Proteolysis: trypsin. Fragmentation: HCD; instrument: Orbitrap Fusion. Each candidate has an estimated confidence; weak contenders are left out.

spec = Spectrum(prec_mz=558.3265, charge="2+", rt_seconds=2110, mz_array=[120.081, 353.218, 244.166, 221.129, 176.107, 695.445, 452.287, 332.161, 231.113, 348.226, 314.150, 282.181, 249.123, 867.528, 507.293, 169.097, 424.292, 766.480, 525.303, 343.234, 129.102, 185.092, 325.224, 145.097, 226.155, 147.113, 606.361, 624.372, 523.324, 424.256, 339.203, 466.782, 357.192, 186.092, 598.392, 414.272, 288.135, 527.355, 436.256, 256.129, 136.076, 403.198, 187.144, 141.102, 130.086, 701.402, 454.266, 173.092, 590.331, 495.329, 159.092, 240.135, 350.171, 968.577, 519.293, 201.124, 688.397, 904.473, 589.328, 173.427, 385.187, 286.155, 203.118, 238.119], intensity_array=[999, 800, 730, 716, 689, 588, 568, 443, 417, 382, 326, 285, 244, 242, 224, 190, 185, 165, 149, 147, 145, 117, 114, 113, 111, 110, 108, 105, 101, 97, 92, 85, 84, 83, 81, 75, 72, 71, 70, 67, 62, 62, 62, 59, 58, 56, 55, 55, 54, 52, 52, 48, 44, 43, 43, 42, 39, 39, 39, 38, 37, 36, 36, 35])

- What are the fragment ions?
  120.081: immonium F
129.102: y1-H2O
130.086: y1-NH3
141.102: internal AP-CO
145.097: internal TA-CO
147.113: y1
169.097: internal AP
173.092: internal TA
221.129: a2
226.155: y2-H2O
231.113: b2-H2O
240.135: internal APA
244.166: y2
249.123: b2
282.181: internal PAL
325.224: y3-H2O
332.161: b3-H2O
343.234: y3
348.226: y7^2
350.171: b3
353.218: internal APAL
403.198: b4-H2O
414.272: y4
452.287: internal PALAV
527.355: y5
598.392: y6
695.445: y7
766.480: y8
867.528: y9
968.577: y10

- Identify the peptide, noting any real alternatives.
  FTTAPALAVPK - confident

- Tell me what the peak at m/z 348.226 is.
  The signal at m/z 348.226 is annotated y7^2: the last 7 residues (PALAVPK), charge 2+.

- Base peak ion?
  The peak at m/z 120.081 belongs to immonium F, i.e. the immonium ion of phenylalanine.